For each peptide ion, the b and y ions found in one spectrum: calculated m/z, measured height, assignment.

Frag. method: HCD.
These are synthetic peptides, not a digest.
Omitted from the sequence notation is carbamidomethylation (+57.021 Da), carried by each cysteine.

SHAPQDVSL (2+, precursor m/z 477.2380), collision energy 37
296.135 / 100 b3+
219.134 / 64 y2+
225.098 / 62 b2+
132.102 / 50 y1+
636.274 / 46 b6+
521.247 / 12 b5+
735.342 / 6 b7+
110.071 / 5 imm(H)
261.127 / 5 b5++
318.640 / 5 b6++
393.188 / 2 b4+
822.374 / 1 b8+
411.691 / 1 b8++

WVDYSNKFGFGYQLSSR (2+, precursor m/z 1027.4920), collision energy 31
1014.500 / 100 y9+
1161.569 / 97 y10+
810.410 / 33 y7+
401.182 / 29 b3+
1490.739 / 29 y13+
1289.664 / 23 y11+
1403.707 / 22 y12+
175.119 / 22 y1+
957.479 / 17 y8+
1768.829 / 14 y15+
349.183 / 14 y3+
286.155 / 13 b2+
590.326 / 12 y5+
462.267 / 12 y4+
884.918 / 11 y15++
827.405 / 11 y14++
262.151 / 9 y2+
1653.802 / 9 y14+
645.336 / 8 y11++
1040.484 / 7 b8+
934.452 / 6 y16++
753.389 / 6 y6+
893.415 / 5 b7+
564.245 / 4 b4+
702.357 / 4 y12++

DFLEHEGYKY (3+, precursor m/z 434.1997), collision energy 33
182.081 / 100 y1+
398.685 / 63 y6++
310.176 / 47 y2+
519.748 / 32 y8++
796.362 / 31 y6+
530.261 / 24 y4+
659.304 / 24 y5+
463.206 / 22 y7++
263.103 / 21 b2+
925.405 / 9 y7+
642.288 / 5 b5+
473.239 / 4 y3+

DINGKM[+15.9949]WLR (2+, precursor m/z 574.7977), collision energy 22
460.742 / 100 y7++
517.284 / 61 y8++
920.477 / 42 y7+
806.434 / 29 y6+
175.119 / 23 y1+
621.318 / 22 y4+
229.118 / 22 b2+
974.476 / 10 b8+
343.161 / 9 b3+
474.282 / 8 y3+
749.413 / 8 y5+
403.721 / 7 y6++
288.203 / 6 y2+
400.183 / 5 b4+
528.278 / 3 b5+
861.392 / 3 b7+
675.313 / 3 b6+
375.210 / 3 y5++

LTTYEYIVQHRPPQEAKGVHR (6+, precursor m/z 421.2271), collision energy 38
468.268 / 100 y4+
175.119 / 100 y1+
706.387 / 79 y12++
312.178 / 36 y2+
471.260 / 34 y12+++
667.400 / 33 y6+
637.857 / 31 y11++
559.807 / 30 y10++
596.363 / 30 y5+
770.416 / 27 y13++
215.139 / 24 b2+
1118.607 / 24 y10+
511.281 / 20 y9++
796.442 / 16 y7+
819.950 / 14 y14++
334.204 / 9 y6++
411.246 / 9 y3+
316.187 / 7 b3+
234.638 / 6 y4++
156.593 / 5 y2++

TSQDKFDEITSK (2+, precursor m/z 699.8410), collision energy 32
234.145 / 100 y2+
335.193 / 92 y3+
839.415 / 71 y7+
649.317 / 55 y11++
1082.536 / 50 y9+
147.113 / 46 y1+
967.509 / 36 y8+
951.405 / 34 b8+
692.346 / 34 y6+
577.319 / 33 y5+
448.277 / 29 y4+
1064.490 / 25 b9+
189.087 / 25 b2+
432.173 / 24 b4+
605.801 / 23 y10++
822.363 / 19 b7+
707.336 / 16 b6+
1210.595 / 11 y10+
560.267 / 9 b5+
1165.537 / 8 b10+
484.258 / 7 y8++
354.172 / 6 b6++
583.272 / 6 b10++
541.772 / 5 y9++
317.146 / 5 b3+
476.206 / 4 b8++
1252.569 / 3 b11+
532.748 / 2 b9++
411.685 / 2 b7++
1297.627 / 2 y11+

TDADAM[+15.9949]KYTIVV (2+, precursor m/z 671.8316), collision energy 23
1126.509 / 100 b10+
217.155 / 61 y2+
1013.424 / 36 b9+
563.758 / 32 b10++
613.292 / 28 b11++
507.216 / 27 b9++
217.082 / 12 b2+
621.218 / 11 b6+
1225.577 / 10 b11+
912.377 / 8 b8+
288.119 / 6 b3+
1055.544 / 5 y9+
403.146 / 5 b4+
869.480 / 5 y7+
118.086 / 5 y1+
474.183 / 4 b5+
940.517 / 4 y8+
749.313 / 3 b7+
722.445 / 3 y6+
330.239 / 3 y3+
456.692 / 1 b8++